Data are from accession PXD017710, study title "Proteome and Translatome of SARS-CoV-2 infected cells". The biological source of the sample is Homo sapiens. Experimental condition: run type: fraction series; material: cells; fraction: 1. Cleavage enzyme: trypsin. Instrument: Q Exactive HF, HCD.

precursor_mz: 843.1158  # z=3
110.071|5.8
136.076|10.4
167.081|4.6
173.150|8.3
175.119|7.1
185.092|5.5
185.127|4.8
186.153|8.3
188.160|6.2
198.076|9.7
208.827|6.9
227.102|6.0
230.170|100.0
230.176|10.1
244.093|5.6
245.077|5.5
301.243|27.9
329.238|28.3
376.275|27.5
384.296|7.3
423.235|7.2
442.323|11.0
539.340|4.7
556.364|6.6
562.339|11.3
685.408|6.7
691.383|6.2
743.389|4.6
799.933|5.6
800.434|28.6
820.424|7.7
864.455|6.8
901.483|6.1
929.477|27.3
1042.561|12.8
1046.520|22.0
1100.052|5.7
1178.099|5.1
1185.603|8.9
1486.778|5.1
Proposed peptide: (+229.16)-VLNEDELPSVRPEEEGEK(+229.16) (prob. 99%)
Matched intensity: 79% | Backbone bonds with an ion: 12 of 17 | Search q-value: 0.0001 | Protein: Chromodomain-helicase-DNA-binding protein 8 (CHD8, Q9HCK8) | Protein's organism: Homo sapiens | Residues whose order the peaks leave open: P8-R11, P12-E13, G16-E17
Annotation: internal-PS-H2O (167.081); internal-PS (185.092); internal-PE (227.102); whole tag (230.170); internal-NE (244.093); internal-ED (245.077); a1 (301.243); b1 (329.238); y1 (376.275); b2 (442.323); b3-NH3 (539.340); b3 (556.364); y3 (562.339); b4 (685.408); y4 (691.383); y11^2 (743.389); y12^2 (799.933); b5 (800.434); y5 (820.424); y13^2 (864.455); a6 (901.483); b6 (929.477); b7 (1042.561); y7 (1046.520); y17^2 (1100.052); y8-NH3 (1185.603)